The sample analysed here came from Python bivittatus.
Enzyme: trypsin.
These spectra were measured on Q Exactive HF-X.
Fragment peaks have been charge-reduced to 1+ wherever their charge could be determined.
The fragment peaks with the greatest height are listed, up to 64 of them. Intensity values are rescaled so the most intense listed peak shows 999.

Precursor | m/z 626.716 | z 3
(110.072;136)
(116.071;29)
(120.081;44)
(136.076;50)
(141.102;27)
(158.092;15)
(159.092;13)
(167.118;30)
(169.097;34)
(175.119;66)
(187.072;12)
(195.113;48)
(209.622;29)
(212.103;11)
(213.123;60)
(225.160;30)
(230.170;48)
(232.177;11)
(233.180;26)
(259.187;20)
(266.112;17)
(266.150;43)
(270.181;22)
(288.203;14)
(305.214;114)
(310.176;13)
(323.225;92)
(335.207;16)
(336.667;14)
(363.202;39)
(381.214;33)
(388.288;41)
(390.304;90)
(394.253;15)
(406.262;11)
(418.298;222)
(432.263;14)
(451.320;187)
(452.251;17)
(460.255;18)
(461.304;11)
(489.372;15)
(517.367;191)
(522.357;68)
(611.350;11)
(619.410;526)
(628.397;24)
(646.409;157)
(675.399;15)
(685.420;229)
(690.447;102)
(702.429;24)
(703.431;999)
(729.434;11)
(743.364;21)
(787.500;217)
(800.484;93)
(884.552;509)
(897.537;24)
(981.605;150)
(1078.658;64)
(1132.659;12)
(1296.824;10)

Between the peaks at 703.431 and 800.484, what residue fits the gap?
Spacing 97.053 -> proline (P), residue mass 97.053.

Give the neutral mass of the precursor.
The neutral mass is 1877.126 Da, from (m/z − 1.00728) × 3.

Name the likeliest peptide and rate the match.
(tmtpro)-LVEGPPPPPAPAK(tmtpro)
Match confidence: 99%
Not ruled out: none found

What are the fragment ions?
- 141.102: int PA-CO
- 167.118: int PP-CO
- 169.097: int PA
- 187.072: int EG
- 195.113: int PP
- 266.150: int PPA
- 305.214: intact tag
- 363.202: int PPPA
- 390.304: a1
- 394.253: y5++
- 418.298: b1
- 451.320: y1
- 460.255: int PPPPA
- 489.372: a2
- 517.367: b2
- 522.357: y2
- 619.410: y3
- 628.397: b3-H2O
- 646.409: b3
- 685.420: b4-H2O
- 690.447: y4
- 703.431: b4
- 787.500: y5
- 800.484: b5
- 884.552: y6
- 897.537: b6
- 981.605: y7
- 1078.658: y8

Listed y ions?
y1, y2, y3, y4, y5, y6, y7 and y8.